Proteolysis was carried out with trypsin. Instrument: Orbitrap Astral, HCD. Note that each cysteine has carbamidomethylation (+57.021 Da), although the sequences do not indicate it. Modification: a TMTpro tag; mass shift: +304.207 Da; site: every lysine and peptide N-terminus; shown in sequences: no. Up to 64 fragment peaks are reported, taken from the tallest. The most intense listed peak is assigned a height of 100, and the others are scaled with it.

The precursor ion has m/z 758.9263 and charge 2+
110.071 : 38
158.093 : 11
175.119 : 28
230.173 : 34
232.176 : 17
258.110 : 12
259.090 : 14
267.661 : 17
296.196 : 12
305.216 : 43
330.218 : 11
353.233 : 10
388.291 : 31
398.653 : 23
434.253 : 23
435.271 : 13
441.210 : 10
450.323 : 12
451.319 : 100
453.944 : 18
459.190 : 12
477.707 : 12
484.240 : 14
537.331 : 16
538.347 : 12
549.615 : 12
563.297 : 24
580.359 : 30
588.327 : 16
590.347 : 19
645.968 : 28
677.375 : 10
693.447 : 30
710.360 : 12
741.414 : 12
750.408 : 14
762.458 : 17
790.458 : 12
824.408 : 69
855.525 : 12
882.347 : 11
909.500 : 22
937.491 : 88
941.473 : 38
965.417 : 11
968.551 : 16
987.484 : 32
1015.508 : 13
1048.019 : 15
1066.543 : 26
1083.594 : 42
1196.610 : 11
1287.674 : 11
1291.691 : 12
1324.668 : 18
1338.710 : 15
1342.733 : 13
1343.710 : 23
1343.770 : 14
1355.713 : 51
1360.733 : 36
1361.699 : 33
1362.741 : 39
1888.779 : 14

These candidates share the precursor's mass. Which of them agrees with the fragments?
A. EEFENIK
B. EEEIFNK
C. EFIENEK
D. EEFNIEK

Result: D, EEFNIEK.

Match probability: 0.98
What each peak is:
ion	m/z
intact tag	305.216
b1	434.253
y1	451.319
b2	563.297
y2	580.359
y3	693.447
b3	710.360
p-NH3²⁺	750.408
y4-NH3	790.458
b4	824.408
a5	909.500
b5	937.491
b6	1066.543
y6	1083.594